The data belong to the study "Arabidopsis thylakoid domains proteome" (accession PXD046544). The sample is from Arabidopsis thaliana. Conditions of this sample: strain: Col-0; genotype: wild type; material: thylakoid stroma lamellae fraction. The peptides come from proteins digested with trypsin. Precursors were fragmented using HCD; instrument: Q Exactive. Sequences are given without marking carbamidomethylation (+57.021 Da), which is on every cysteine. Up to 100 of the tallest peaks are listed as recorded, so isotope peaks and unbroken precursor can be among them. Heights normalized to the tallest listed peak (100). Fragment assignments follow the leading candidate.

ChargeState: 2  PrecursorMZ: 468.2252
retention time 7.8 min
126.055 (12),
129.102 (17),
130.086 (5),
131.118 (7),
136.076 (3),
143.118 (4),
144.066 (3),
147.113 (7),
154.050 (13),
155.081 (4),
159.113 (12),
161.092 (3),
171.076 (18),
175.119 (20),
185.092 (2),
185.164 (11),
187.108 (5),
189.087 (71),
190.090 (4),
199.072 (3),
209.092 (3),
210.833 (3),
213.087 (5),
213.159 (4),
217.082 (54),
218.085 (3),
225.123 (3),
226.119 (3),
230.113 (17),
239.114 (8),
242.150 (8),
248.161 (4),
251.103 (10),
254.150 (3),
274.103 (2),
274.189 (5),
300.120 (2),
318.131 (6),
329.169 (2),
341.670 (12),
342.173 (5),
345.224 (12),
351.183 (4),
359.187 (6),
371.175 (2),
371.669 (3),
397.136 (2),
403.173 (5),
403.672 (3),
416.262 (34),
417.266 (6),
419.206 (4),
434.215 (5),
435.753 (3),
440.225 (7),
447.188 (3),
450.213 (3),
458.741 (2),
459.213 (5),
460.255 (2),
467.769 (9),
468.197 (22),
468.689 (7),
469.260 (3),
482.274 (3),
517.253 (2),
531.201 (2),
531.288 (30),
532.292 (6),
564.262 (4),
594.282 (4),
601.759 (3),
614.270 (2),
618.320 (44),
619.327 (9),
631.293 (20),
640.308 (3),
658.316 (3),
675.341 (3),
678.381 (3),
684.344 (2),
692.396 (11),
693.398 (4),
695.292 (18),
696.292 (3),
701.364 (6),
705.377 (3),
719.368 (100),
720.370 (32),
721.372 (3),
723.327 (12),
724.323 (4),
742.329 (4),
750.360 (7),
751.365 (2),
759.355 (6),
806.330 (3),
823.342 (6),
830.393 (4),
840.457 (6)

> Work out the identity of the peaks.
y1+ = 175.119, a2+ = 189.087, a2+ 13C = 190.090, b2-H2O+ = 199.072, b2+ = 217.082, b2+ 13C = 218.085, int(AAV) = 242.150, int(SDA) = 274.103, y2+ = 274.189, b3-H2O+ = 300.120, b3+ = 318.131, y3+ = 345.224, y7-H2O++ = 351.183, y4+ = 416.262, y4+ 13C = 417.266, y5+ = 531.288, y5+ 13C = 532.292, y6+ = 618.320, y6+ 13C = 619.327, y7-H2O+ = 701.364, y7+ = 719.368, y7+ 13C = 720.370, y7+ 13C2 = 721.372, y8-H2O+ = 830.393

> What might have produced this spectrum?
SETSDAAVR (high, 99%)

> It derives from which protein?
(thale cress) hypothetical protein (At4g01995, A0A654FL43), residues 100 to 108 (shared; other genes: 2).

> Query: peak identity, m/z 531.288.
Assignment for m/z 531.288: y5+, i.e. the last 5 residues (DAAVR), charge 1+.

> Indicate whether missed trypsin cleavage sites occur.
There are none.